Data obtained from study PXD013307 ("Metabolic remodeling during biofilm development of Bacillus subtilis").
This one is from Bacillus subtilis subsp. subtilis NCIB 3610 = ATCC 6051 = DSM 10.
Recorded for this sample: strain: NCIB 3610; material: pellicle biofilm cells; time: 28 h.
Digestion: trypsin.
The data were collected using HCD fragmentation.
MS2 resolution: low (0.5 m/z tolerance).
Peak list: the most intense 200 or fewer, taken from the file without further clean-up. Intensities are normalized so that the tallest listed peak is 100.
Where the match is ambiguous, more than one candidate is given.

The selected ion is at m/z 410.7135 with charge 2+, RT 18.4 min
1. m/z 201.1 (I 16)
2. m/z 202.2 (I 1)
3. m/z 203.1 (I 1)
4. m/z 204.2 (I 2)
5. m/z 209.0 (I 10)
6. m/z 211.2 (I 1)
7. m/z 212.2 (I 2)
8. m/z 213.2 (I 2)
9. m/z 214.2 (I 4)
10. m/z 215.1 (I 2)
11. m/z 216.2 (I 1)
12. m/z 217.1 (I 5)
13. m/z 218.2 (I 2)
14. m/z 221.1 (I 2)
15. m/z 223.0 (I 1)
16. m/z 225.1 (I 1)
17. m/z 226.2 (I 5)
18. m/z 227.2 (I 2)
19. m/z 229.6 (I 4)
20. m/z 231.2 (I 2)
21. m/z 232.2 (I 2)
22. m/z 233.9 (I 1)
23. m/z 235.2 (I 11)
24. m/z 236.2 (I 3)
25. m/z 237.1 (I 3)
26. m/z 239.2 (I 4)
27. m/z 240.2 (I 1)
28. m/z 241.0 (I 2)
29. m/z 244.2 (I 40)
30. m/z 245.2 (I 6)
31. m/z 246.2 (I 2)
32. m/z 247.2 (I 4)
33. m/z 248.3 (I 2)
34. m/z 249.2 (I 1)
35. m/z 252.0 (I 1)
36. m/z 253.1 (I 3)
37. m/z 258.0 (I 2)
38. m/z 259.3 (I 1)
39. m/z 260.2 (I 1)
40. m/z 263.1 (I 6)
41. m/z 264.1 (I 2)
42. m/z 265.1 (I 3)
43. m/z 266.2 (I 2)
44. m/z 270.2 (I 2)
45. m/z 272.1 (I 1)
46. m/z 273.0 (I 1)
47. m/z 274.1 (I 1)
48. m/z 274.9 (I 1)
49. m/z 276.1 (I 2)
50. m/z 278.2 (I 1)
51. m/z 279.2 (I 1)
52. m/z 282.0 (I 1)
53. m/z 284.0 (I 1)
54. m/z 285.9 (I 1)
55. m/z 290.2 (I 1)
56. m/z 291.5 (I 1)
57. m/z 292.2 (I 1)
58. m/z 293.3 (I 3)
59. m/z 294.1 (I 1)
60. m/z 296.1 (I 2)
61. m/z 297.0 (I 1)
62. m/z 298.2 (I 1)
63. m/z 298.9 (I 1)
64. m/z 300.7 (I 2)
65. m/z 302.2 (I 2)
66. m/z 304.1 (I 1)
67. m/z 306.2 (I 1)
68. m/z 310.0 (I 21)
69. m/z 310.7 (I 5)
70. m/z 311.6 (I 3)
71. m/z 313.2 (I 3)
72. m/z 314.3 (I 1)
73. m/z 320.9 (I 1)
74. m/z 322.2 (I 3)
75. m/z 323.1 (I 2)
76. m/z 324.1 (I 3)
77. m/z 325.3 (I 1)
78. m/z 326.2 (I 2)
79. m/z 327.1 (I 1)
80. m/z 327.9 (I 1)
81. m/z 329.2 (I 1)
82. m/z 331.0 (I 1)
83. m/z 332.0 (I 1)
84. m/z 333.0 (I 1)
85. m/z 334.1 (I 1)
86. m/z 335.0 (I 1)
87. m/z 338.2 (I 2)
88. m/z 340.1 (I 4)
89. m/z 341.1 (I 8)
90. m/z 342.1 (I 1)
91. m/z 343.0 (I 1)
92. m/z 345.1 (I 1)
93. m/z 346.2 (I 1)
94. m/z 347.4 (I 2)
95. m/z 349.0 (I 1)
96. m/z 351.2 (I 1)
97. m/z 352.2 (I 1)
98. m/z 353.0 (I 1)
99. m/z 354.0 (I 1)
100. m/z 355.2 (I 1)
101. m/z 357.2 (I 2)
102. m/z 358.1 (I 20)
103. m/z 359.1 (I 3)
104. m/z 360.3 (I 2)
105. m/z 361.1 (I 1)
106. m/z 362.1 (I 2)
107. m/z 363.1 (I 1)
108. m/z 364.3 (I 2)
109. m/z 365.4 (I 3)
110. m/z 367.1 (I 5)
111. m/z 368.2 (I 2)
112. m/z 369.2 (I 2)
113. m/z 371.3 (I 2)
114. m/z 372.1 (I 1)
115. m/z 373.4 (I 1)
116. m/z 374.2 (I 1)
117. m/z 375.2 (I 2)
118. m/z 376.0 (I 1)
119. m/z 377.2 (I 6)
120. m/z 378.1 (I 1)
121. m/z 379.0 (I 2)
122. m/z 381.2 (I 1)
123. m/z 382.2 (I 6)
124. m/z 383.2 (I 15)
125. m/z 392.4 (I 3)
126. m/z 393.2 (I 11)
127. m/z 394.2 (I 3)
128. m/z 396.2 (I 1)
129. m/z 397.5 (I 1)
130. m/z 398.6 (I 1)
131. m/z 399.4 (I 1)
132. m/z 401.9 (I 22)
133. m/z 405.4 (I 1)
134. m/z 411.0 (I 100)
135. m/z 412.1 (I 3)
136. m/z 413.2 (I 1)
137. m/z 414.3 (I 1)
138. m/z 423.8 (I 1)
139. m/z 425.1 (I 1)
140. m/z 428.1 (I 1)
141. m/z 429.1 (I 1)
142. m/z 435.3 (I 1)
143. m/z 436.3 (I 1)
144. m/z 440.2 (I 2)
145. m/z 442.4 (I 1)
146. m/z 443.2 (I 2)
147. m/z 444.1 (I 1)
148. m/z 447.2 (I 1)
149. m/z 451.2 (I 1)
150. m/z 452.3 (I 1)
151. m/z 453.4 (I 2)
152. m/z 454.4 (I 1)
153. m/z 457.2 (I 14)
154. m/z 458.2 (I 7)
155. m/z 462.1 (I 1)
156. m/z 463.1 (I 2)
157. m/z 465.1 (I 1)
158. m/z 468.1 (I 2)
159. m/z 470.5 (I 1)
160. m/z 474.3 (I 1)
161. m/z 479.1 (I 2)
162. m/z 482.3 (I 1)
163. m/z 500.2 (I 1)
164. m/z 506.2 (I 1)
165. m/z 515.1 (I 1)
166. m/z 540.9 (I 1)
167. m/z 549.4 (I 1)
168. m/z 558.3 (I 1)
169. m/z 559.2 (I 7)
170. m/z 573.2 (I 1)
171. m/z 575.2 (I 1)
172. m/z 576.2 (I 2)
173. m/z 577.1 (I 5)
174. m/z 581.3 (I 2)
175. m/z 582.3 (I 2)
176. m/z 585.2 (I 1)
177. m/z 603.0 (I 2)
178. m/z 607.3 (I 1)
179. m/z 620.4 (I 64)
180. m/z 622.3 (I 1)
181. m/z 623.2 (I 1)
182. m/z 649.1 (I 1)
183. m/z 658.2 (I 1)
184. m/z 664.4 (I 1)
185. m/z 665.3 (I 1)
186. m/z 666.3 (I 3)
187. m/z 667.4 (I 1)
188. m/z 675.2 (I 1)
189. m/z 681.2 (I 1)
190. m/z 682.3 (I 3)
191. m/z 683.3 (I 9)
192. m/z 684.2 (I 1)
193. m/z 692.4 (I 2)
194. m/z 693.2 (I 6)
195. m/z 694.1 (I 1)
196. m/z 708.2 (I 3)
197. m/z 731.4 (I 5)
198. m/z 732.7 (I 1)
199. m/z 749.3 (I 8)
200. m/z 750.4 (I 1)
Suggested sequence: AEYVNPK, probability 0.99
Monoisotopic mass: 819.4127 Da
Bond coverage: 5 of 6
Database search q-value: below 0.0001
Source protein: Aspartokinase 3 (yclM, P94417)
Protein positions: 138-144
Residues the ladder does not order: P6-K7
Marked peaks:
b2	201.1
y2	244.2
y3-NH3	341.1
y3	358.1
y3 isotope	359.1
prec-H2O++	401.9
y4	457.2
b5-H2O	559.2
b5	577.1
y5	620.4
y6	749.3
y6 isotope	750.4